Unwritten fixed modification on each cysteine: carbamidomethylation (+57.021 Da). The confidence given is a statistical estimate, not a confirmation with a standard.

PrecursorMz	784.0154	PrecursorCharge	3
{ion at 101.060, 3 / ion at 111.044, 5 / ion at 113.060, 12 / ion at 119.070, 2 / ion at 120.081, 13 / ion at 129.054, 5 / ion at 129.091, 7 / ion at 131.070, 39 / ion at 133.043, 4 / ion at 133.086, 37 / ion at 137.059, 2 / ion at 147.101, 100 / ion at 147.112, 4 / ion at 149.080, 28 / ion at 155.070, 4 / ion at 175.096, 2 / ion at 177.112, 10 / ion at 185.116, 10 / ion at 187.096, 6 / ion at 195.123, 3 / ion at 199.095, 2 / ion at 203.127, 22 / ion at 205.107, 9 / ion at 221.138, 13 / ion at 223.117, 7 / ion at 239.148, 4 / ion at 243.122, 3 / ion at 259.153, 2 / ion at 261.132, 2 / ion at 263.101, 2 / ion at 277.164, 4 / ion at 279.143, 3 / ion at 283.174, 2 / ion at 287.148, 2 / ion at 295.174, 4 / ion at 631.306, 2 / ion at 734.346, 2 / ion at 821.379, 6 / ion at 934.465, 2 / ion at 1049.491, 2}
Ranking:
1. APDFSLFDTCFDLSNMNEVK (high)
Modifications: only the fixed ones | Elemental formula: C103H152N24O35S2 | Intensity explained: 9% | Backbone bonds with an ion: 6 of 19 | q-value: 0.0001 | Residues whose order the peaks leave open: A1-L6, F7-F11, N15-V19
Annotation:
* 120.08 = immonium F
* 821.38 = y7
* 133.04 = immonium C(cam)
* 147.11 = y1
* 1049.49 = y9
* 734.35 = y6
* 934.47 = y8
* 631.31 = b6

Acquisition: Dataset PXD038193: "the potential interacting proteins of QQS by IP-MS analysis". Origin (species): Arabidopsis thaliana. The study looks for proteins that interact with QQS in Arabidopsis anthers at flower stages 12-15. Anthers from plants overexpressing tagged QQS (35S:QQS-Flag or 35S:QQS-GFP) and from wild type were immunoprecipitated with anti-FLAG or anti-GFP and analysed by MS. Wild type serves as the background control for each tag. Digestion of the proteins employed trypsin. Acquisition details: instrument LTQ, fragmentation HCD.